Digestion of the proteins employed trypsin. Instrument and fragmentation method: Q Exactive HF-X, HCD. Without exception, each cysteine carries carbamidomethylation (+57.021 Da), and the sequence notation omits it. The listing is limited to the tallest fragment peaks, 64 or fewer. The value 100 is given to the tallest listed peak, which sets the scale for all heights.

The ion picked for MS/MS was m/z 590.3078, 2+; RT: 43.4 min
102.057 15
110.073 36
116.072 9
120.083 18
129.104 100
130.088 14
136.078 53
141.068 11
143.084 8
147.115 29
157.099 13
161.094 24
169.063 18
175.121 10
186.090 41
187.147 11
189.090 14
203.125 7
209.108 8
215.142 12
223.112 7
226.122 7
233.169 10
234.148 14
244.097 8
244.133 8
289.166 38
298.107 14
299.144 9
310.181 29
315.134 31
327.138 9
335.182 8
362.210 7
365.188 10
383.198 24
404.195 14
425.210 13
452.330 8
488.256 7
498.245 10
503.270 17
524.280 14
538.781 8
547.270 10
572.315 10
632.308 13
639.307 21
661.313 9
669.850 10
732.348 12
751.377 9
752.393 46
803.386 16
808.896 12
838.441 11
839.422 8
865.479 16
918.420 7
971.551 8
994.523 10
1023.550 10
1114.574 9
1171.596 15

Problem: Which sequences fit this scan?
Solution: ANEIIDVDYK [0.99]

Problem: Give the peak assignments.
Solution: [(102.057, "E immonium"), (129.104, "y1-H2O"), (130.088, "y1-NH3"), (136.078, "Y immonium"), (147.115, "y1"), (169.063, "b2-NH3"), (186.090, "b2"), (298.107, "b3-NH3"), (310.181, "y2"), (315.134, "b3"), (425.210, "y3"), (524.280, "y4"), (639.307, "y5"), (752.393, "y6"), (865.479, "y7"), (994.523, "y8")]

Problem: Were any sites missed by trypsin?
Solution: Count: 0.

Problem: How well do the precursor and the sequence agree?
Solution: The calculated m/z is 590.2982, so the error is +16.2 ppm.

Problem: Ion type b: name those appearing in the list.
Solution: b2 and b3.